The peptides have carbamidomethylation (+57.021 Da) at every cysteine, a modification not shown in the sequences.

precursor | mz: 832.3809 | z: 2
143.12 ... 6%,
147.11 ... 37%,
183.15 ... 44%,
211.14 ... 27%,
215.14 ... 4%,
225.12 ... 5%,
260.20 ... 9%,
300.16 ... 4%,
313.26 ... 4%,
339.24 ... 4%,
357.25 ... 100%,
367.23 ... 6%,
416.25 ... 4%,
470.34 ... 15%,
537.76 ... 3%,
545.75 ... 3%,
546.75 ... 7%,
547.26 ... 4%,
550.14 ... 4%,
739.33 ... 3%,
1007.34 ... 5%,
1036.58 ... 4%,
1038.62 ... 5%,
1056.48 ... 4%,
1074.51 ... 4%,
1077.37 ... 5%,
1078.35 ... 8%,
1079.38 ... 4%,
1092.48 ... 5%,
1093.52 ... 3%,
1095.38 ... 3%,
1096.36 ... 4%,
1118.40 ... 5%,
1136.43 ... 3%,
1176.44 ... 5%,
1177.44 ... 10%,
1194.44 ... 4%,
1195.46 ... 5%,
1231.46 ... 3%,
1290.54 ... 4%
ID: ELGICPDDAAVIPIK plus an iron(III) ion in place of three protons (+52.911 Da), site not determined [40%] or another sequence or form [60%]
Precursor neutral mass: 1662.747 Da
Fragment matches:
* 147.11 = y1+
* 260.20 = y2+
* 357.25 = y3+
* 470.34 = y4+
* 300.16 = b3+
* 1095.38 = b10+
* 1194.44 = b11+
* 339.24 = y3-H2O+
* 225.12 = b2-H2O+
* 1077.37 = b10-H2O+
* 1176.44 = b11-H2O+
* 215.14 = a2+
* 183.15 = int. IP-CO
* 211.14 = int. IP

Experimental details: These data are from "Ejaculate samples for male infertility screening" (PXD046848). The sample was taken from Homo sapiens. The sample: material: whole ejaculate; clinical group: healthy normozoospermic fertile. Proteolysis: trypsin. Spectrometer: Q Exactive HF.